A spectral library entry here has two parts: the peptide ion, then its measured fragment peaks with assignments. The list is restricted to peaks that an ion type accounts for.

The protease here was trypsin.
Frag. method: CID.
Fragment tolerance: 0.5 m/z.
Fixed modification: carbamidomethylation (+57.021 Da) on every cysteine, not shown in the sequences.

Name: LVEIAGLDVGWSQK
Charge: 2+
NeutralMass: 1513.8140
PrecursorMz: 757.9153
productMz: [342.10, 362.05, 363.03, 427.10, 498.13, 508.15, 526.19, 548.07, 549.03, 583.21, 605.10, 606.02, 668.15, 696.16, 697.23, 704.16, 748.89, 811.18, 819.13, 820.09, 910.27, 911.19, 932.34, 933.35, 967.21, 968.21, 989.22, 1153.23, 1154.28, 1173.32, 1174.34]
intensity: [29, 61, 17, 21, 21, 15, 40, 69, 28, 15, 79, 34, 15, 63, 24, 38, 68, 24, 86, 38, 84, 31, 32, 18, 77, 36, 100, 66, 36, 17, 16]
ann: ["b3", "y3", "y3 M+1", "a4", "a5", "b5-H2O", "b5", "y4", "y4 M+1", "b6", "y5", "y5 M+1", "a7", "b7", "b7 M+1", "y6", "precursor-H2O²⁺", "b8", "y7", "y7 M+1", "b9", "b9 M+1", "y8", "y8 M+1", "b10", "b10 M+1", "y9", "b11", "b11 M+1", "y11", "y11 M+1"]
Reliability: secure, 99%

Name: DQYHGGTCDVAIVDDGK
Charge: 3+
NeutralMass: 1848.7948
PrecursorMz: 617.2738
productMz: [243.76, 318.97, 417.07, 434.10, 435.05, 460.02, 517.72, 533.01, 558.32, 567.17, 596.81, 602.61, 611.13, 646.13, 647.12, 650.24, 659.67, 709.20, 717.13, 718.21, 803.76, 816.33, 931.22]
intensity: [4, 6, 14, 15, 4, 6, 31, 37, 33, 75, 11, 100, 11, 59, 13, 17, 33, 20, 100, 38, 13, 4, 4]
ann: ["b2", "y3", "y4-NH3", "y4", "y4 M+1", "b8²⁺", "b9²⁺", "y5", "b10-H2O²⁺", "b10²⁺", "y11²⁺", "b11²⁺", "precursor-H2O³⁺", "y6", "y6 M+1", "b12-H2O²⁺", "b12²⁺", "b13²⁺", "y7", "y7 M+1", "y15²⁺", "y8", "y9"]
Reliability: secure, 99%

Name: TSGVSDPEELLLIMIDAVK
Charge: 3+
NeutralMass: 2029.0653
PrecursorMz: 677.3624
productMz: [547.20, 621.80, 626.36, 942.75]
intensity: [18, 100, 41, 85]
ann: ["b6", "b12²⁺", "b7-H2O", "b18²⁺"]
Reliability: probable, 95%